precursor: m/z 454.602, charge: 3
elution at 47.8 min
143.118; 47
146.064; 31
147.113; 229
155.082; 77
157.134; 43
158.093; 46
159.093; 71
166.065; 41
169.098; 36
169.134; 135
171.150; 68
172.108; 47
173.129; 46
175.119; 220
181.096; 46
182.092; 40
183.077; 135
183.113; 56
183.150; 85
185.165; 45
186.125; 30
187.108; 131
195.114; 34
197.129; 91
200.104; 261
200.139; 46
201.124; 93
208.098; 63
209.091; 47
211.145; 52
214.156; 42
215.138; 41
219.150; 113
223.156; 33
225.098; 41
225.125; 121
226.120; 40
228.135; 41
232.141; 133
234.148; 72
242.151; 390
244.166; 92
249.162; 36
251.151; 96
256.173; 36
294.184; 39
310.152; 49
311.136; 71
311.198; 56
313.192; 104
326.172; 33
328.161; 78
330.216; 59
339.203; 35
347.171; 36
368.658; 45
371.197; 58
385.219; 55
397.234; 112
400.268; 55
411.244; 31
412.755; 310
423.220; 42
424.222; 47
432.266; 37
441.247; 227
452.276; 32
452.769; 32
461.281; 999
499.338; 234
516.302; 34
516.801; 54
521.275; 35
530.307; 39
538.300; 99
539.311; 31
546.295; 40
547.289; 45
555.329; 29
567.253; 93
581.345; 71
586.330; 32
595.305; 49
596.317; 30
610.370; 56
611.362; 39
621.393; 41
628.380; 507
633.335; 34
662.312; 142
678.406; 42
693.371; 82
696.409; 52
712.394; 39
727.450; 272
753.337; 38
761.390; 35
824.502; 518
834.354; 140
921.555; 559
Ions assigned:
| m/z | ion |
|---|---|
| 147.113 | y1 +K |
| 244.166 | y2 +P |
| 400.268 | y3 +R |
| 499.338 | y4 +V |
| 628.380 | y5 +E |
| 727.450 | y6 +V |
| 824.502 | y7 +P |
| 412.755 | y7(2+) |
| 921.555 | y8 +P |
| 461.281 | y8(2+) |
| 242.151 | b2 +LQ |
| 313.192 | b3 +A |
| 441.247 | b4 +Q |
| 538.300 | b5 +P |
| 610.370 | y5-18 |
| 452.276 | y8-18(2+) |
| 452.769 | y8-17(2+) |
| 516.302 | y9-18(2+) |
| 516.801 | y9-17(2+) |
| 225.125 | b2-17 |
| 424.222 | b4-17 |
| 521.275 | b5-17 |
| 214.156 | a2 |
| 169.134 | internal PV-28 |
| 172.108 | internal QA-28 |
| 195.114 | internal PP |
| 197.129 | internal PV |
| 200.104 | internal QA |
| 226.120 | internal QP |
| 294.184 | internal PPV |
| 326.172 | internal PVE |
| 328.161 | internal QAQ |
| 385.219 | internal EVR |
| 581.345 | internal PVEVR |
Sequences that fit:
* LQAQPPVEVRPK: 99%
PTMs: none
Formula: C61H104N18O17
Observed mass: 1360.784 Da

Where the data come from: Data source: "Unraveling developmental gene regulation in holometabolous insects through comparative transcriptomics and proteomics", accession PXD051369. Organism of origin: Bombyx mori. Experimental condition: material: whole animal; time: pupa, day 3 post-pupation; stage: pupa. Protease used: trypsin. Tandem mass spectra were obtained on Orbitrap Exploris 480 by means of HCD fragmentation.